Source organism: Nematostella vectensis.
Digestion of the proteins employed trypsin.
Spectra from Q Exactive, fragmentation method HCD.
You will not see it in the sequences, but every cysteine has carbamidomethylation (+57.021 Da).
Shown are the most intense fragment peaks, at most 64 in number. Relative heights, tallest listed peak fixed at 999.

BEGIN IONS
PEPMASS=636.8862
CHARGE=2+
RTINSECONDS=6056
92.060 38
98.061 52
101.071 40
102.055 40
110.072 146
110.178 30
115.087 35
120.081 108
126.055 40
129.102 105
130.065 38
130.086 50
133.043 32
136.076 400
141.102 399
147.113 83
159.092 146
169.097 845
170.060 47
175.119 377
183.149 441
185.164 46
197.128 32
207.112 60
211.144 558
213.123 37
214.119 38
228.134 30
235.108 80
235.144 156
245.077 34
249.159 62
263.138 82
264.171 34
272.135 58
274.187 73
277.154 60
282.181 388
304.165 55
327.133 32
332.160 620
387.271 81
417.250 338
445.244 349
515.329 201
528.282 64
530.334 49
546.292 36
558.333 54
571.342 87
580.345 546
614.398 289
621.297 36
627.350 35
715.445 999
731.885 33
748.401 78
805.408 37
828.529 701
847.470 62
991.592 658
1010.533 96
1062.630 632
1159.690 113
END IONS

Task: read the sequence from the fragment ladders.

Since the precursor at m/z 636.8862 has charge 2+, its neutral mass is 1271.758 Da.

y series, read from the C-terminus, beginning at water plus a proton (19.018):
y1 175.119: +156.101 = R
y2 274.187: +99.068 = V
y3 387.271: +113.084 = L/I
y4 515.329: +128.058 = Q
y5 614.398: +99.069 = V
y6 715.445: +101.047 = T
y7 828.529: +113.084 = L/I
y8 991.592: +163.063 = Y
y9 1062.630: +71.038 = A
y10 1159.690: +97.060 = P
MH+ - last y ion: 113.08 = L/I

b series from the N-terminal end, starting value H+ (1.007):
b2 211.144: +210.137 = a gap that fits L/I + P (order open)
b3 282.181: +71.037 = A
b4 445.244: +163.063 = Y
b5 558.333: +113.089 = L/I

Spectrum assigned to LPAYLTVQLVR (calc. 1271.760 Da). The steps do not tell L from I, so the letters chosen there are not shown by the ladders.

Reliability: confident
Marked peaks: imm(Q) 101.071, imm(Y) 136.076, internal PA-CO 141.102, internal PA 169.097, y1 175.119, a2 183.149, internal AY-CO 207.112, b2 211.144, internal VQ 228.134, internal AY 235.108, internal YL-CO 249.159, b3-H2O 264.171, y2 274.187, internal YL 277.154, b3 282.181, internal PAY 332.160, y3 387.271, a4 417.250, b4 445.244, y4 515.329, a5 530.334, internal PAYLT 546.292, b5 558.333, y10-H2O(2+) 571.342, y10(2+) 580.345, y5 614.398, y6 715.445, y7 828.529, y8 991.592, y9 1062.630, y10 1159.690